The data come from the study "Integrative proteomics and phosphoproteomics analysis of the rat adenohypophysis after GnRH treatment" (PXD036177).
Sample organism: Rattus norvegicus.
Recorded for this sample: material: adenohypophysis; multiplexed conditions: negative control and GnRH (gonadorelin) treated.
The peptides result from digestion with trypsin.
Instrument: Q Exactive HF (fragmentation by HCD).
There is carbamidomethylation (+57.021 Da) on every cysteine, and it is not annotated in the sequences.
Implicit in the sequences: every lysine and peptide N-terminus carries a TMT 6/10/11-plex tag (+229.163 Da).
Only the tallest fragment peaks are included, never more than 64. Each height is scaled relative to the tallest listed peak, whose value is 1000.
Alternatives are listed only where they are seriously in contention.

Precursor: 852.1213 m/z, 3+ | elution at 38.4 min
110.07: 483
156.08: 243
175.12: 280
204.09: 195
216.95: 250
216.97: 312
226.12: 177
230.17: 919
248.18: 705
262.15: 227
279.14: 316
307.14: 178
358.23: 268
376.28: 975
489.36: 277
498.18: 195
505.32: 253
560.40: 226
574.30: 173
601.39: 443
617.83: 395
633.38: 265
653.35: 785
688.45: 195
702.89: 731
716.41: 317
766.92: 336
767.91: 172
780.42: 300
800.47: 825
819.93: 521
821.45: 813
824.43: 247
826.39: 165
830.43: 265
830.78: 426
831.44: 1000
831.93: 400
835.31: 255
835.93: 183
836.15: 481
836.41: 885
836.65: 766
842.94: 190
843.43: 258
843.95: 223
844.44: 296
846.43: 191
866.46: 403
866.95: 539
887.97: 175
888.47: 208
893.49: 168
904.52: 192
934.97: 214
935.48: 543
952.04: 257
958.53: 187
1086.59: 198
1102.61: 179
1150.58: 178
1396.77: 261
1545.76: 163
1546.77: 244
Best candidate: SKAEACEAVQEIM[+15.9949]QEK (confident, 99%)
Chemical formula: C99[13C]12H187N24[15N]3O36S2
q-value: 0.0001
Observed mass: 2553.342 Da
Interpreted peaks:
mz,ion
376.28,y1
505.32,y2
633.38,y3
780.42,y4
893.49,y5
1150.58,y7
617.83,b7^2+
653.35,b8^2+
702.89,b9^2+
766.92,b10^2+
831.44,b11^2+
887.97,b12^2+
716.41,y4-64
846.43,prec-17^3+
230.17,intact tag
888.47,b12^2+ isotope